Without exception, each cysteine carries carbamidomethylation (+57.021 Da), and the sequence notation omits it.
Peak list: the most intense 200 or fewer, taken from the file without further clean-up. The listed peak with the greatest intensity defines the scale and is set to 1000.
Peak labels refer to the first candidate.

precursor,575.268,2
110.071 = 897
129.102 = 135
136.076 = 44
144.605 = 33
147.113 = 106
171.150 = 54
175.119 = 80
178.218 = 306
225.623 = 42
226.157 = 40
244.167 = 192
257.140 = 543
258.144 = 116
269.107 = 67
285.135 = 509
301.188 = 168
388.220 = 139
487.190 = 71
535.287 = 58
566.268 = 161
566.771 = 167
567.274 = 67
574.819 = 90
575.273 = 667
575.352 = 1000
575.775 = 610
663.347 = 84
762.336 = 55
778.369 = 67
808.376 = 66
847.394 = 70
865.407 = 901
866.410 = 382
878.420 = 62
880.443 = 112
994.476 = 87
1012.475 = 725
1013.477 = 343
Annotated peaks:
mz,ion
147.11,y1 +K
244.17,y2 +P
301.19,y3 +G
388.22,y4 +S
535.29,y5 +F
663.35,y6 +Q
778.37,y7 +D
865.41,y8 +S
1012.48,y9 +F
285.14,b2 +HF
487.19,b4 +SD
129.10,y1-H2O
226.16,y2-H2O
847.39,y8-H2O
257.14,a2
566.27,parent-H2O²⁺
575.27,parent²⁺
110.07,imm. H
258.14,a2 isotope
566.77,parent-H2O²⁺ isotope
567.27,parent-H2O²⁺ 2nd isotope
575.78,parent²⁺ isotope
866.41,y8 isotope
1013.48,y9 isotope
Top candidate: HFSDQFSGPK
Confidence: secure, 99%
Mods: none
Explained intensity: 77%
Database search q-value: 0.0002
Protein match: PAT complex subunit CCDC47 (CCDC47, Q96A33)
Residues: 332-341
Measured neutral mass: 1148.521 Da
Peptide ends: one end was not made by the enzyme

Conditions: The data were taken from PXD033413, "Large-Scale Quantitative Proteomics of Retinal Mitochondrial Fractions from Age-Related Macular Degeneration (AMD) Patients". The material is from Homo sapiens. Sample details: material: retinal pigment epithelium, organelle-enriched fraction; clinical group: early AMD (Minnesota Grading System stage 2). The enzyme used for digestion was trypsin. Acquired on Orbitrap Fusion Lumos.